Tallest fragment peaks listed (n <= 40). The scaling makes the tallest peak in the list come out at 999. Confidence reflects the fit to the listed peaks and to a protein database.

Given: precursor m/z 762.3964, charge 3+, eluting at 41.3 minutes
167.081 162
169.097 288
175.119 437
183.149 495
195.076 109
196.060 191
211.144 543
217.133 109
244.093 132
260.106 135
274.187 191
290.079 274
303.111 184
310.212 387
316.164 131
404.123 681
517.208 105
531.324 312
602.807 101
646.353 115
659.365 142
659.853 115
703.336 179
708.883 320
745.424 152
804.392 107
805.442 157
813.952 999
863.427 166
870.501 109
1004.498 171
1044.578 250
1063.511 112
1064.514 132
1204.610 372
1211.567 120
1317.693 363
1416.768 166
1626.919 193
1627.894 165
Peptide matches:
1. [+43.0058]-VC[+57.0215]ENIPIVLC[+57.0215]GNKVDIKDR (confidence 0.99)
Molecular formula: C96H165N29O31S2; Precursor mass error: +0.3 ppm; Matched intensity: 72%; Bond coverage: 11 of 18; Source protein: GTP-binding nuclear protein Ran (RAN, P62826); Organism: Homo sapiens
Interpreted peaks: 175.119: y1 | 183.149: internal IP-CO | 211.144: internal IP | 244.093: internal EN | 290.079: internal C[+57.0215]E | 303.111: b2 | 310.212: internal PIV | 404.123: internal C[+57.0215]EN | 517.208: internal C[+57.0215]ENI | 531.324: y4 | 602.807: y10(2+) | 646.353: y5 | 708.883: y12(2+) | 745.424: y6 | 805.442: y14-NH3(2+) | 813.952: y14(2+) | 870.501: y15(2+) | 1044.578: y9 | 1204.610: y10 | 1317.693: y11 | 1416.768: y12 | 1626.919: y14

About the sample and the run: Source species: Homo sapiens. The sample: material: lung tissue; clinical group: lung squamous cell carcinoma tumor; method: label-free LC-MS/MS, Q Exactive, basic reversed-phase fractionation; fraction: bRPLC fraction 02. The digestion used trypsin. Fragmented by HCD.